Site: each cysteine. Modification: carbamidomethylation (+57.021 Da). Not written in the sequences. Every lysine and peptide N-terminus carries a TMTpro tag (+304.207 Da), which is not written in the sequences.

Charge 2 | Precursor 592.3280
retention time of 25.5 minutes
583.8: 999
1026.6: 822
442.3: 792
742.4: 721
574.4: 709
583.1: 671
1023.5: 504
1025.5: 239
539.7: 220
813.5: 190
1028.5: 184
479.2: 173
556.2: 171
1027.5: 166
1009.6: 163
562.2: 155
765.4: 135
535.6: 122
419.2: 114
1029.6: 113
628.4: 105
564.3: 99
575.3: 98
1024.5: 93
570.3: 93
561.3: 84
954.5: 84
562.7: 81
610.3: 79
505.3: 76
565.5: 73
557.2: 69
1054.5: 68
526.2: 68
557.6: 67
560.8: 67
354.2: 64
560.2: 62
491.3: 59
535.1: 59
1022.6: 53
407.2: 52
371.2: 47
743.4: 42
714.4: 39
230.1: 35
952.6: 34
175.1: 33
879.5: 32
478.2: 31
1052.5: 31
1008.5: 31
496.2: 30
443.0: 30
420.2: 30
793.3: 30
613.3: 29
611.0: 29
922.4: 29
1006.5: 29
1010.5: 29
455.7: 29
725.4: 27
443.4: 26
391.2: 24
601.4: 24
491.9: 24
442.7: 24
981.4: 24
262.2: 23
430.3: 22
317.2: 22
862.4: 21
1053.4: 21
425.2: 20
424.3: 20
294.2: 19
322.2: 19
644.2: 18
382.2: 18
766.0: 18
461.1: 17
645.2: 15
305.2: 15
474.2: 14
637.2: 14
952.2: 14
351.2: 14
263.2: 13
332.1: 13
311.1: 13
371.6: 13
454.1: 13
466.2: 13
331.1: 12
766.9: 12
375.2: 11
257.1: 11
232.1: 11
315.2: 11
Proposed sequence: NHGEAPVR
Match confidence: 99%
Mods: only the fixed ones | Calculated monoisotopic mass: 1182.6430 Da | Explained intensity: 38% | Backbone bonds with an ion: 6 of 7
Fragment assignments: 175.1 = y1, 354.2 = y3-17, 371.2 = y3, 391.2 = a1, 419.2 = b1, 420.2 = b1 iso1, 442.3 = y4, 556.2 = b2, 557.2 = b2 iso1, 583.8 = precursor-18^2+, 610.3 = y6-18, 613.3 = b3, 628.4 = y6, 714.4 = a4, 725.4 = b4-17, 742.4 = b4, 743.4 = b4 iso1, 765.4 = y7, 813.5 = b5, 1009.6 = b7, 1010.5 = b7 iso1

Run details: Organism: Streptomyces formicae. Sample details: material: whole-cell biomass; medium: SFM agar; time: 5 days growth. The proteins underwent trypsin digestion. Fragmentation by CID; spectra measured on Orbitrap Eclipse. Expect fragment mass errors of up to 0.5 m/z.